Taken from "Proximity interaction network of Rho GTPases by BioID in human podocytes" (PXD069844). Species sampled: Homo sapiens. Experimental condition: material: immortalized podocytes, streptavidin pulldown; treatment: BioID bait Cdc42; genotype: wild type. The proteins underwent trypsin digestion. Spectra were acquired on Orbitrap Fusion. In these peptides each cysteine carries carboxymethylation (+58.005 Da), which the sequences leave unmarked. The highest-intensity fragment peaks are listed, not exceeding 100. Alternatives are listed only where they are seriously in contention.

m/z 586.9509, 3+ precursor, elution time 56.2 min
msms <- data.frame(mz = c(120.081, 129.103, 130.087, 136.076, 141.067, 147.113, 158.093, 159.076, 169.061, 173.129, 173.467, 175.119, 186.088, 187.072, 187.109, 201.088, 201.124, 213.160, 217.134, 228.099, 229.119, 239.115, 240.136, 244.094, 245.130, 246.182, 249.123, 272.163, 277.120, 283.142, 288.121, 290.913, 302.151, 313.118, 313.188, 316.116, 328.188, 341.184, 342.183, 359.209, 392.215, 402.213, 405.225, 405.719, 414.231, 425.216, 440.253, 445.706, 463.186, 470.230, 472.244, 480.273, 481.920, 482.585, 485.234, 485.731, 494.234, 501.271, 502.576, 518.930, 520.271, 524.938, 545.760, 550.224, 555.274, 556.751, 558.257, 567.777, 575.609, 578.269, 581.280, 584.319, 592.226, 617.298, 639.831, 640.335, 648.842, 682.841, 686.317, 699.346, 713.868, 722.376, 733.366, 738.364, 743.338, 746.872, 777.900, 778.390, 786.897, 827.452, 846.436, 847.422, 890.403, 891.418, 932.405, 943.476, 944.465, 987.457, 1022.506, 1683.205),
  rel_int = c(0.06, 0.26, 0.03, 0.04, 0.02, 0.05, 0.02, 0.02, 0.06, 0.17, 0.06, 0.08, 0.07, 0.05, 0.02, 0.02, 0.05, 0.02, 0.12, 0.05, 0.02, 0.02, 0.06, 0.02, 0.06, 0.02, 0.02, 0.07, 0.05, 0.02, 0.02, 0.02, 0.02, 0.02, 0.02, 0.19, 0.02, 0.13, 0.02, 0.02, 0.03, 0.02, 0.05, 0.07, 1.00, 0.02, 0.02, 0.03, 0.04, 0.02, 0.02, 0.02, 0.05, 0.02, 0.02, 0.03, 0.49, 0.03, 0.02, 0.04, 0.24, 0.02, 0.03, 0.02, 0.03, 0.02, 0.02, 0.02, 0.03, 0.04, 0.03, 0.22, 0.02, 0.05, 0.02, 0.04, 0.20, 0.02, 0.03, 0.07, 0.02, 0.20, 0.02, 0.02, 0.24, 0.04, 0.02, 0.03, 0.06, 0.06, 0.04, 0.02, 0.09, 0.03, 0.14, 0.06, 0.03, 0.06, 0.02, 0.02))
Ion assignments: y1 +R (175.119), y3 +PS (359.209), y7 (827.452), y7^2 (414.231), y9^2 +PD (520.271), y10^2 +K (584.319), y11^2 +E (648.842), y12^2 +F (722.376), y12^3 (481.920), y13^2 +E (786.897), b2 +[+27.9949]-SA (187.072), b3 +E (316.116), b4 +F (463.186), b5 +E (592.226), b8 +KPD (932.405), y1-17 (158.093), y3-17 (342.183), y7-18^2 (405.225), y7-17^2 (405.719), y9-17 (1022.506), y11-18^2 (639.831), y12-17^2 (713.868), y13-17^2 (778.390), b2-18 (169.061), b10-18^2 (556.751), a2 (159.076), a3 (288.121), prec-17^3 (581.280), internal AE (201.088), internal EF-28 (249.123), internal EF (277.120), internal KPD (341.184), internal EKPD (470.230), immonium F (120.081)
Sequence: [+27.9949]-SAEFEKPDPTRNPSR, moderate, 80%; or S[+27.9949]AEFEKPDPTRNPSR, very weak, 10%
Localization is not certain.
Neutral mass: 1757.831 Da